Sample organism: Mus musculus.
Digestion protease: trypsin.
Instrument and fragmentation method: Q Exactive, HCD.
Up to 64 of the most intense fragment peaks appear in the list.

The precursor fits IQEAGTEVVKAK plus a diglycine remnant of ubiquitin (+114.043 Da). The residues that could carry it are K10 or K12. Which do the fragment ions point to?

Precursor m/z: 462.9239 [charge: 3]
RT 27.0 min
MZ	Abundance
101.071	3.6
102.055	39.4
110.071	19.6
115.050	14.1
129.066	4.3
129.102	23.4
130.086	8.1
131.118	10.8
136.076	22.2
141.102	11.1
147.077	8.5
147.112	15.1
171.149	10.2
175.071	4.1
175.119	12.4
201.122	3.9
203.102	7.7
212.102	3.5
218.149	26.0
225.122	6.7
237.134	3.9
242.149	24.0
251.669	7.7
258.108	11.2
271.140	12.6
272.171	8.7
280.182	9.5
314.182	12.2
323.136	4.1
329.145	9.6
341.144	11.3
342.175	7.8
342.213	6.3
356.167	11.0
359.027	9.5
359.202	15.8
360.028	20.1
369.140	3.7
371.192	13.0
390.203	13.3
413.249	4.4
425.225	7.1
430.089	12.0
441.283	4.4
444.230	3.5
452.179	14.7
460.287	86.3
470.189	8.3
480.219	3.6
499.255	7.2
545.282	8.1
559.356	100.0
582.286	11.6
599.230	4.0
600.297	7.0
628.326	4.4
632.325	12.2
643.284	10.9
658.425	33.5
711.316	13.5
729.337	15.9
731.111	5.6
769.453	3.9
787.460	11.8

IQEAGTEVVK(gg)AK, with K10 as the site. K10 fits y1 at 147.112 and y2 at 218.149; the alternative, K12, fails to.

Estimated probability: 0.99
What each peak is: 101.071 imm(Q) | 102.055 imm(E) | 129.066 int AG | 129.102 y1-18 | 130.086 y1-17 | 147.112 y1 | 201.122 y2-17 | 218.149 y2 | 225.122 b2-17 | 242.149 b2 | 258.108 int QE | 280.182 y4^2 | 314.182 int K(gg)A | 329.145 int QEA | 342.213 int VK(gg) | 371.192 b3 | 413.249 int VK(gg)A | 441.283 int VVK(gg) | 460.287 y3 | 499.255 b5 | 559.356 y4 | 582.286 b6-18 | 600.297 b6 | 658.425 y5 | 729.337 b7 | 769.453 y6-18 | 787.460 y6